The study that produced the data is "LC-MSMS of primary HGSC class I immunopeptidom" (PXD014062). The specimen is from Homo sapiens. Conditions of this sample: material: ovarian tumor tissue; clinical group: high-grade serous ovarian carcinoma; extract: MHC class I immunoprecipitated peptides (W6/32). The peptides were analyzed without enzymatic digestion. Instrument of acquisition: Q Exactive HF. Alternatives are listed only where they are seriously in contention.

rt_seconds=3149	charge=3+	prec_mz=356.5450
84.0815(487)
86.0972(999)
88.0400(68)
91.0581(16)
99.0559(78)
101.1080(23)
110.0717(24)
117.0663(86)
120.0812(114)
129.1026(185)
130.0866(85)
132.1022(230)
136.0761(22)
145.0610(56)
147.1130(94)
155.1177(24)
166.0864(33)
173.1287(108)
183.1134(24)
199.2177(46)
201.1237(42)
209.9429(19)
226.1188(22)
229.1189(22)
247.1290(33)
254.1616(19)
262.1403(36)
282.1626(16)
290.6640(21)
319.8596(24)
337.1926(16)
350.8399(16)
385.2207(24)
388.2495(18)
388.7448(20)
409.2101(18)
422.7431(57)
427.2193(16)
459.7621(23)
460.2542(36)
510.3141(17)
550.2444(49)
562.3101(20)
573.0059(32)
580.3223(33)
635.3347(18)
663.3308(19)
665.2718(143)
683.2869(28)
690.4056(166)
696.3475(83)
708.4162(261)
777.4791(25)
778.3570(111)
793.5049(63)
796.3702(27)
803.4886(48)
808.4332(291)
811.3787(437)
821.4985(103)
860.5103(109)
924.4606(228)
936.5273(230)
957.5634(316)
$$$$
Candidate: KPRQPTIDL
Match probability: 99%
Lower-ranked matches: -
Modifications: none | Elemental formula: C47H82N14O14 | Calculated monoisotopic mass: 1066.6135 Da | Precursor error: -0.3 ppm | Intensity explained: 46% | Backbone bonds with an ion: 4 of 8 | From protein: BRCA2-interacting transcriptional repressor EMSY (EMSY, Q7Z589) | Position in protein: 794-802 | Taxon: Homo sapiens | Precursor neutral mass: 1066.613 Da | Residues the ladder does not order: K1-Q4, P5-T6
Identified fragments:
86.0972	imm L/I
84.0815	imm K-17
708.4162	b6
132.1022	y1
936.5273	b8
690.4056	b6-18
821.4985	b7
88.0400	imm D
793.5049	a7
803.4886	b7-18
460.2542	b8-17^2
580.3223	internal PRQPT
247.1290	y2
101.1080	a1
459.7621	b8-18^2
229.1189	y2-18
510.3141	b4
427.2193	internal PTID